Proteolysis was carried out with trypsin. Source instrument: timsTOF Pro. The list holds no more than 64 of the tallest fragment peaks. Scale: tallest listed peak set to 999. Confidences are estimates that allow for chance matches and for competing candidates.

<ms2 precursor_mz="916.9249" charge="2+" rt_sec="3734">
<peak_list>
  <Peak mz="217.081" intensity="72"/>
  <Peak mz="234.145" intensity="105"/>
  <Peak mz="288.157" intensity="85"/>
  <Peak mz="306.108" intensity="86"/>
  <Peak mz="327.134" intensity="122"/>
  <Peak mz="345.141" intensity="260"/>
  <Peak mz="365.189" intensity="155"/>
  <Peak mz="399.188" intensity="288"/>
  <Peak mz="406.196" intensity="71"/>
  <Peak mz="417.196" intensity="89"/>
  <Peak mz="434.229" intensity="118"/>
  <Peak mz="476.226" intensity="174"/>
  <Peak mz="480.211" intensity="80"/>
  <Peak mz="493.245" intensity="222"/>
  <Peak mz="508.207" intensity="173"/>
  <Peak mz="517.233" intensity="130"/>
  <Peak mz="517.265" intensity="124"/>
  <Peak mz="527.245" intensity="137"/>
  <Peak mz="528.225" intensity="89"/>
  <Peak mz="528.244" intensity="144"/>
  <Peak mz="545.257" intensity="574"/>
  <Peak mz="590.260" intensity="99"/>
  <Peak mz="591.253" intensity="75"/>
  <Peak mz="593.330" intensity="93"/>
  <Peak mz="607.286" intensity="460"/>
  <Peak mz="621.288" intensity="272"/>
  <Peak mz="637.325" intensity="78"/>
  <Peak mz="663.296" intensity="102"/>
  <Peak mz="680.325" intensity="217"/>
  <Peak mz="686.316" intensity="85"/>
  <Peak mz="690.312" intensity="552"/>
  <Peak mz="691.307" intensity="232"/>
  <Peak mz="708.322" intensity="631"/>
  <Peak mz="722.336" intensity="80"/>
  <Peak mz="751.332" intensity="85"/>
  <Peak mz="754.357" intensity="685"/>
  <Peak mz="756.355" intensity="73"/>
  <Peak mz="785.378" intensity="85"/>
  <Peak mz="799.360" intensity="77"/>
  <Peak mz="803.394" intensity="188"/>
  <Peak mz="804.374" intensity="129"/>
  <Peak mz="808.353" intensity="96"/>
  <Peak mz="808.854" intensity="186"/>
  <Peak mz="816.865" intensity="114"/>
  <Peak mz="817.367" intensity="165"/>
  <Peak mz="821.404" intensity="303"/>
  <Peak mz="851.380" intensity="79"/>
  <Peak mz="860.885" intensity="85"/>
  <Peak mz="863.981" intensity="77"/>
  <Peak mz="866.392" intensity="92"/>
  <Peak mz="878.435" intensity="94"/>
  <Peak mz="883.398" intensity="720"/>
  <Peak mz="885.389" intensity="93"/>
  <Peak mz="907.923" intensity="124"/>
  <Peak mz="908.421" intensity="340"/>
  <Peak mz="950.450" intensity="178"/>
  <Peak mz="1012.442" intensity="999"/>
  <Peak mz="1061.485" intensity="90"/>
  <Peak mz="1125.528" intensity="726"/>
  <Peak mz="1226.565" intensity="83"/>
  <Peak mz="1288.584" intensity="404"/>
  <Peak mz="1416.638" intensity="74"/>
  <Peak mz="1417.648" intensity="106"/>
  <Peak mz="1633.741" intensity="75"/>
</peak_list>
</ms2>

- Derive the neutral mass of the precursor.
  Evaluating 2 × (m/z − 1.00728) gives 1831.835 Da.

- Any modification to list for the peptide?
  No reportable modification.

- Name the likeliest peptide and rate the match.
  - TVSEQYLEEFNQMSK | 0.99

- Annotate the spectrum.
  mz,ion
217.081,internal SE
234.145,y2
288.157,b3
345.141,internal SEQ
365.189,y3
399.188,b4-H2O
406.196,internal YLE
417.196,b4
493.245,y4
508.207,internal SEQY
517.265,a5
527.245,b5-H2O
528.225,b5-NH3
545.257,b5
590.260,y5-NH3
607.286,y5
680.325,a6
690.312,b6-H2O
708.322,b6
754.357,y6
803.394,b7-H2O
804.374,b7-NH3
808.353,y13-NH3++
808.854,y13-NH3++ 13C
816.865,y13++
817.367,y13++ 13C
821.404,b7
866.392,y14++
883.398,y7
907.923,p-H2O++
908.421,p-NH3++
950.450,b8
1012.442,y8
1061.485,b9-H2O
1125.528,y9
1226.565,b10
1288.584,y10
1416.638,y11
1417.648,y11 13C